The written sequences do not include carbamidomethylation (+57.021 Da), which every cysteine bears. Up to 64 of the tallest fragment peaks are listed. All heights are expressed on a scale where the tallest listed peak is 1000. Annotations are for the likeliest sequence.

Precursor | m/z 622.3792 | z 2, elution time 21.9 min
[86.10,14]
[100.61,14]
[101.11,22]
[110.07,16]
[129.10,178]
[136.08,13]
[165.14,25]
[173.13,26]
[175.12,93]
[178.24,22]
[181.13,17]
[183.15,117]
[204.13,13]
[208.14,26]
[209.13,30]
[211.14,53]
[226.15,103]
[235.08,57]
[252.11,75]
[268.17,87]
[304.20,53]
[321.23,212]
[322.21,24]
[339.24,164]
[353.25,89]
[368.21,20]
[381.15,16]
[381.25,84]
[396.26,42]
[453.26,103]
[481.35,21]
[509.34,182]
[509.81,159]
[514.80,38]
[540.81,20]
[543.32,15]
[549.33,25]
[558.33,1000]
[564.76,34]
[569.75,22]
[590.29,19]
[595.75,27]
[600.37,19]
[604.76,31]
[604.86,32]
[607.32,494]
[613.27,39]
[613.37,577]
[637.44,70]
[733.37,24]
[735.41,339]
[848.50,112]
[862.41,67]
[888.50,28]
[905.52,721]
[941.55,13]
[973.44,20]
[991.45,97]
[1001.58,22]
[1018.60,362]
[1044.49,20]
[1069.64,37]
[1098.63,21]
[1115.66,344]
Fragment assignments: 175.12 [y1], 607.32 [y5], 735.41 [y6], 368.21 [y6 2+], 848.50 [y7], 905.52 [y8], 453.26 [y8 2+], 1018.60 [y9], 509.81 [y9 2+], 1115.66 [y10], 558.33 [y10 2+], 226.15 [b2], 339.24 [b3], 396.26 [b4], 509.34 [b5], 637.44 [b6], 1069.64 [b10], 590.29 [y5-NH3], 888.50 [y8-NH3], 1001.58 [y9-NH3], 1098.63 [y10-NH3], 549.33 [y10-H2O 2+], 208.14 [b2-H2O], 209.13 [b2-NH3], 321.23 [b3-H2O], 322.21 [b3-NH3], 101.11 [a1], 481.35 [a5], 613.37 [parent-H2O 2+], 183.15 [int PI-CO], 211.14 [int PI], 268.17 [int PIG], 381.25 [int PIGI], 86.10 [imm L/I], 136.08 [imm Y]
Leading candidate: KPIGIKPTYAR
How sure: 0.99
Chemical formula: C58H98N16O14 | Theoretical neutral mass: 1242.7448 Da | Precursor mass error: -0.8 ppm | Bond coverage: 7 of 10 | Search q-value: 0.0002
Probable second peptide in the scan: NHEEEMNALR/2 at m/z 621.78, with 252.11 [b2], 381.15 [b3], 733.37 [y6], 862.41 [y7], 991.45 [y8]

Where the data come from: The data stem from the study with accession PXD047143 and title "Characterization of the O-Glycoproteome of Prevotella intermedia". The sample is from Prevotella intermedia ATCC 25611 = DSM 20706. The sample: strain: ATCC 25611. Digest: trypsin. Instrument: Orbitrap Fusion Lumos; fragmentation: HCD.